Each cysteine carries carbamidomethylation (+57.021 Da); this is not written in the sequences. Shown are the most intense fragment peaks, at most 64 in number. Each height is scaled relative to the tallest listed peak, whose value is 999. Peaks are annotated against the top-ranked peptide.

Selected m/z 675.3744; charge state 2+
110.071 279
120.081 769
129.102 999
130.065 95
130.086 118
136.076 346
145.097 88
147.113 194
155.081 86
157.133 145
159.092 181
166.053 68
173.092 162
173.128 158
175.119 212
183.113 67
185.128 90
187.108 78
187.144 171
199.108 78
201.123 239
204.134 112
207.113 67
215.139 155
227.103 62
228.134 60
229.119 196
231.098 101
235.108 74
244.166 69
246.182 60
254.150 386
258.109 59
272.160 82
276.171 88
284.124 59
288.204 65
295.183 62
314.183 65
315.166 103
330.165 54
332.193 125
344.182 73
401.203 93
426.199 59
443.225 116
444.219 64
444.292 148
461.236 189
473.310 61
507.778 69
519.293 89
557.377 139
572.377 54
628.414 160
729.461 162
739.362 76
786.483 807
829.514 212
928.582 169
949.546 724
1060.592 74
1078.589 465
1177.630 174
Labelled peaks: {"immonium Y": 136.076, "a2": 145.097, "b2-H2O": 155.081, "b2": 173.092, "y1": 175.119, "a3": 244.166, "b3-H2O": 254.150, "b3": 272.160, "y2": 288.204, "int. TVE": 330.165, "b4": 401.203, "y4": 444.292, "y5": 557.377, "y6": 628.414, "y7": 729.461, "y8": 786.483, "y9": 949.546, "y10": 1078.589}
Likeliest peptide: ATVEYGTALGVIR
ID confidence: 99%
Not ruled out: none close
Chemical formula: C60H100N16O19
Monoisotopic mass: 1348.7351 Da
Bond coverage: 10 of 12
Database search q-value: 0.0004
Specificity: one end was not made by the enzyme
Order not shown by the fragments: A1-T2, G10-V11

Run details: Proteolysis: trypsin. Which instrument and fragmentation? Orbitrap Exploris 480 and HCD.